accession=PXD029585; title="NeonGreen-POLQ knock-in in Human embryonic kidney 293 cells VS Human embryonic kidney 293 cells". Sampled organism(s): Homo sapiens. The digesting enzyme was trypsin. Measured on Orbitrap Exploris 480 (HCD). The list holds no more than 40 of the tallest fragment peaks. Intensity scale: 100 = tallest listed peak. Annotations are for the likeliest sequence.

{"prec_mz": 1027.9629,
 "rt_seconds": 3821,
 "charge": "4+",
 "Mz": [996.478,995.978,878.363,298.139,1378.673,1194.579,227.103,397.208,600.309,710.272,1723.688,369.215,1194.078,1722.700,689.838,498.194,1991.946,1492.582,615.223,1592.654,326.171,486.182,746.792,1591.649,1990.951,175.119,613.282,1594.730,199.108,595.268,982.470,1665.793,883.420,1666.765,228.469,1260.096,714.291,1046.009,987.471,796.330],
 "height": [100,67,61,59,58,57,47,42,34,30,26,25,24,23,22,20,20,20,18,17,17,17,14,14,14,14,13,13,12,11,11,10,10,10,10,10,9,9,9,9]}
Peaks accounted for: [(175.119, "y1"), (600.309, "y5"), (982.470, "y9"), (1378.673, "y13"), (689.838, "y13^2+"), (1665.793, "y16"), (1990.951, "y19"), (995.978, "y19^2+"), (1194.078, "y23^2+"), (498.194, "b5"), (710.272, "b7"), (878.363, "b9"), (1492.582, "b15"), (746.792, "b15^2+"), (1591.649, "b16"), (796.330, "b16^2+"), (1722.700, "b17"), (987.471, "y19-17^2+"), (199.108, "int(PE-28)"), (227.103, "int(PE)"), (298.139, "int(PEA)"), (326.171, "int(VPE)"), (397.208, "int(PEAV)"), (486.182, "int(PDSAD)"), (613.282, "int(PEVASE)"), (615.223, "int(PDSADE)"), (996.478, "y19^2+ isotope"), (1194.579, "y23^2+ isotope"), (1592.654, "b16 isotope"), (1991.946, "y19 isotope")]
Peptide call: HDSSAPDPAPDSADEVMPEAVPEVASEPGLESASHPNVDR - very likely, 90%
Mods: none
Calculated monoisotopic mass: 4107.8240 Da
Precursor mass error: -0.4 ppm
Share of listed intensity explained: 87%
Bonds covered: 12 of 39
Protein match: Death-inducer obliterator 1 (DIDO1, Q9BTC0)
Taxon: Homo sapiens